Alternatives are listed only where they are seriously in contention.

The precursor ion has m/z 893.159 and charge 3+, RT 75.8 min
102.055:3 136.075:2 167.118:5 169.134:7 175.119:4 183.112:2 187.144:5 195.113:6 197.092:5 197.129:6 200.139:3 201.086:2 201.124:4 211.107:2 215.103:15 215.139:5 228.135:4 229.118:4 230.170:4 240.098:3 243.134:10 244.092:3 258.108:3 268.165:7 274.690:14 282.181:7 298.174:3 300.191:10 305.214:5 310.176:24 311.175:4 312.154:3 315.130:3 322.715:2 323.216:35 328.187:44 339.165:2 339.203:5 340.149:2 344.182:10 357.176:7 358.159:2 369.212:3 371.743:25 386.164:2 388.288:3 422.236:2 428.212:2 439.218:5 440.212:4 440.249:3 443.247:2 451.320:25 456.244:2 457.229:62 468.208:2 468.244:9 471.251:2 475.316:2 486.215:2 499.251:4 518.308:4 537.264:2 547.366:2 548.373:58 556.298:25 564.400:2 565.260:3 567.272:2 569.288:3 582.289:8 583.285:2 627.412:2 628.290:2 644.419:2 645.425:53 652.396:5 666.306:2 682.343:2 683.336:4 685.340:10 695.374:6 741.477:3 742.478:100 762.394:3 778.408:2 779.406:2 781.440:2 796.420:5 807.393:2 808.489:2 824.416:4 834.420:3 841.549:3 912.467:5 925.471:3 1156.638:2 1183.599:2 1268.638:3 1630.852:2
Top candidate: [+42.0106]-ATIEVEQVTPVAAENIEVPPPK[+304.2071] 0.99
Modifications: acetylation on the N-terminus and a TMTpro tag on K22
Calculated monoisotopic mass: 2676.4547 Da
Bonds covered: 11 of 21
Protein: Cytosolic calcium-binding protein 1 (CCaP1, Q9SXE9)
Species: Arabidopsis thaliana
Ion assignments:
- y4, 742.478
- b4, 457.229
- y2, 548.373
- y3, 645.425
- b3, 328.187
- y3 2+, 323.216
- y1, 451.320
- y4 2+, 371.743
- b5, 556.298
- b3-H2O, 310.176
- b2, 215.103
- y2 2+, 274.690
- int TIE, 344.182
- a3, 300.191
- int IE, 243.134
- b6, 685.340
- int PVAAE, 468.244
- int PVAAEN, 582.289
- int PVA, 268.165
- int VEQ, 357.176
- int PV-CO, 169.134
- int PV, 197.129
- int PP, 195.113
- int TI, 215.139
- int PVAA, 339.203
- int PP-CO, 167.118
- int TI-CO, 187.144
- b4-H2O, 439.218
- b8, 912.467
- tag ion, 305.214
- b2-H2O, 197.092
- int EV, 229.118
- int QV, 228.135
- int VT, 201.124
- int EQ-H2O, 240.098
- int EQ, 258.108
- int TPVA, 369.212
- int QV-CO, 200.139
- int EN, 244.092
- int VTP, 298.174
- y5, 841.549
- int AEN, 315.130
- immonium E, 102.055
- int VEQ-H2O, 339.165
- int EV-H2O, 211.107
- int VT-H2O, 183.112
- int AE, 201.086
- int EVE, 358.159
- int EVE-H2O, 340.149
- int AENI, 428.212
- int TIEV, 443.247
- int AAEN, 386.164
- int VEQV, 456.244
- y3-H2O, 627.412

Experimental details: The sample analysed here came from Arabidopsis thaliana. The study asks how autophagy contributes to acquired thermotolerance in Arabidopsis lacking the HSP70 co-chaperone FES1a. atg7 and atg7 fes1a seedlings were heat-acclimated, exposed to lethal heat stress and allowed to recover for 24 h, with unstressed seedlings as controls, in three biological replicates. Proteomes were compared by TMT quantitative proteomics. Experimental condition: material: seedlings; medium: MS solid medium. Cleavage enzyme: trypsin. MS instrument: Q Exactive HF | fragmentation: HCD.